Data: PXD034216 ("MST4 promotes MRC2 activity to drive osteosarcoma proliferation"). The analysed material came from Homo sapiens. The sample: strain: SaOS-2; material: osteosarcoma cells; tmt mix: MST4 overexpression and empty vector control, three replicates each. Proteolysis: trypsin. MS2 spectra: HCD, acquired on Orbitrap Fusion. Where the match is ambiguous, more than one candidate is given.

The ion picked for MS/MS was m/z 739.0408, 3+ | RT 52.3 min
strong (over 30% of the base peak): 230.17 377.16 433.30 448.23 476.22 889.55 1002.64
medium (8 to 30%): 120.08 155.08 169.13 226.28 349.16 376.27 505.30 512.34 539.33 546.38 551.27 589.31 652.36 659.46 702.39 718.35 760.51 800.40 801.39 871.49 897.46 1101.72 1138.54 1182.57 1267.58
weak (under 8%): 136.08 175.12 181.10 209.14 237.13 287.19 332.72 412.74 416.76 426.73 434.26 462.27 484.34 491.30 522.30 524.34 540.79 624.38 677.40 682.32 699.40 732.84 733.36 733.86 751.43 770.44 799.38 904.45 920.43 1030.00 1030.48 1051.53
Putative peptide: [+229.1629]-GFAFVTFDDH[+57.0215]DSVDK[+229.1629]
Probability: 0.70
Peak identities: y1 = 376.27 | y2 = 491.30 | y4 = 677.40 | y7++ = 551.27 | y9++ = 682.32 | y10++ = 732.84 | b1 = 287.19 | b2 = 434.26 | b3 = 505.30 | b4 = 652.36 | b5 = 751.43 | b14++ = 920.43 | prec-NH3+++ = 733.36 | imm. F = 120.08 | intact tag = 230.17